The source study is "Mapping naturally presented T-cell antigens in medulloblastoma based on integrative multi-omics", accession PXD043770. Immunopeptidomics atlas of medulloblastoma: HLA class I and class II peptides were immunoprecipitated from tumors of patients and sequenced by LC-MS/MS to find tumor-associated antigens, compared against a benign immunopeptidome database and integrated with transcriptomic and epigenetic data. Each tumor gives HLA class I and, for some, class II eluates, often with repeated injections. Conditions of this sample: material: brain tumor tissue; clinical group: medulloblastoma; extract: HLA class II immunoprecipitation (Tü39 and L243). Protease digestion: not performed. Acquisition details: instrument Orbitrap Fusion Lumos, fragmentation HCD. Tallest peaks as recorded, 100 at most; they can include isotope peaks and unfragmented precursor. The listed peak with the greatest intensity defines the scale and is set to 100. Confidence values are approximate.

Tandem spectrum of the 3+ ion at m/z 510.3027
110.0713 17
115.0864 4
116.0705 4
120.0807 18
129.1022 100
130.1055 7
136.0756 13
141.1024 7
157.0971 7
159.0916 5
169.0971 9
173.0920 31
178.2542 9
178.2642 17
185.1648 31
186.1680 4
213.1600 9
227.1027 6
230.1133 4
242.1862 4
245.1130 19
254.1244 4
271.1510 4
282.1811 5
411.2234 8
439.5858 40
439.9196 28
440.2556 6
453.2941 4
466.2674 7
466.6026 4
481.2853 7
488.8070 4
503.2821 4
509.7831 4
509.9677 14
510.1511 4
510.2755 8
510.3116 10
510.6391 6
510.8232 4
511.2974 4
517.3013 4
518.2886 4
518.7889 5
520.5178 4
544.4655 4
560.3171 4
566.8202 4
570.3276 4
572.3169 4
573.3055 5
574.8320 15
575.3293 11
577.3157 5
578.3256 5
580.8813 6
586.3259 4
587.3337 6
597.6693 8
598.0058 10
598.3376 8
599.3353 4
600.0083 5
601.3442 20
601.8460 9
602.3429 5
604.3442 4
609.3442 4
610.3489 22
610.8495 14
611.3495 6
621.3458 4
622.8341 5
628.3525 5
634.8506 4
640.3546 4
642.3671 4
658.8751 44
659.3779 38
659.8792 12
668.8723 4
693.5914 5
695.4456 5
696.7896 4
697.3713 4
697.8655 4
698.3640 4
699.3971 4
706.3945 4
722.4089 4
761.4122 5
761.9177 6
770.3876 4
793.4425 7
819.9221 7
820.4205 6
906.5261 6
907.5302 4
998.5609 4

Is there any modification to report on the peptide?
No, nothing to report.

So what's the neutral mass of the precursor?
With 1.00728 as the proton mass, (m/z − 1.00728) × 3 = 1527.886 Da.

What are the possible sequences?
* IVPALEIANAHRKP - very strong

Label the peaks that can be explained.
  110.0713 imm. H
  116.0705 y1
  185.1648 a2
  186.1680 a2+i
  213.1600 b2
  282.1811 int PAL
  411.2234 int PALE
  439.5858 y12(3+)
  439.9196 y12(3+)+i
  440.2556 y12(3+)+2i
  518.2886 y9(2+)
  518.7889 y9(2+)+i
  574.8320 y10(2+)
  575.3293 y10(2+)+i
  601.3442 y11-H2O(2+)
  601.8460 y11-H2O(2+)+i
  602.3429 y11-H2O(2+)+2i
  610.3489 y11(2+)
  610.8495 y11(2+)+i
  611.3495 y11(2+)+2i
  658.8751 y12(2+)
  659.3779 y12(2+)+i
  659.8792 y12(2+)+2i
  699.3971 y13-H2O(2+)
  722.4089 y6
  793.4425 y7
  906.5261 y8
  907.5302 y8+i